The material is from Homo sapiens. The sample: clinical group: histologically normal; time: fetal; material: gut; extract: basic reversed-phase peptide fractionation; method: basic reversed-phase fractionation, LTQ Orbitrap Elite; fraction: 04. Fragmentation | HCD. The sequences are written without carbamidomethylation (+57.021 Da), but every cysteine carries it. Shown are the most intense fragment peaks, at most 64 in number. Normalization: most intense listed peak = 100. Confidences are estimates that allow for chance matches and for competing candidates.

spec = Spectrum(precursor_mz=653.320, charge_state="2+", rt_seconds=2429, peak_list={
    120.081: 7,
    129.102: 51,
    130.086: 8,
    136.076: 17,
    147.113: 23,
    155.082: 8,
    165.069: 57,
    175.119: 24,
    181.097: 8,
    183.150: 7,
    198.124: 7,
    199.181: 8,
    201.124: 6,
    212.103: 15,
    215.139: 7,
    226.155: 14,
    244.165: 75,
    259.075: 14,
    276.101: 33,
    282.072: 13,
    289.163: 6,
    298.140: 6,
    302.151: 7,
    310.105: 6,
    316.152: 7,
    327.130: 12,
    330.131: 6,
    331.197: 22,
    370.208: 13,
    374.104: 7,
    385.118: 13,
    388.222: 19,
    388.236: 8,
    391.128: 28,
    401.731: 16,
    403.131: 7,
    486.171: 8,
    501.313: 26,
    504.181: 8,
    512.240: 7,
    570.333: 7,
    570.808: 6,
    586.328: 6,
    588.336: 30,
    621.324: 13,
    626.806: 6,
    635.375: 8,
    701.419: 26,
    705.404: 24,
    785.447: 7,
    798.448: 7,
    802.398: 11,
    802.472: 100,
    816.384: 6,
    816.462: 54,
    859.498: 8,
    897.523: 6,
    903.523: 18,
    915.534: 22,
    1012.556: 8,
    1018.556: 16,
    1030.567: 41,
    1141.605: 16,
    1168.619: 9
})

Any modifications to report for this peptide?
Yes: oxidation on M1.

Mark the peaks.
y1 +K 147.11 | y2 +P 244.17 | y3 +S 331.20 | y4 +G 388.22 | y6 +SL 588.34 | y7 +L 701.42 | b2 +M[+15.9949]Q 276.10 | b3 +D 391.13 | y1-H2O 129.10 | y1-NH3 130.09 | y2-H2O 226.16 | y4-H2O 370.21 | b2-CH4SO 212.10 | b2-NH3 259.08 | b3-CH4SO 327.13 | b3-NH3 374.10 | parent-CH4SO++ 621.32 | int. DLS-H2O 298.14 | int. DLS 316.15 | int. DVD 330.13

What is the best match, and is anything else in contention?
1. M[+15.9949]QDVDLSLGSPK: 99%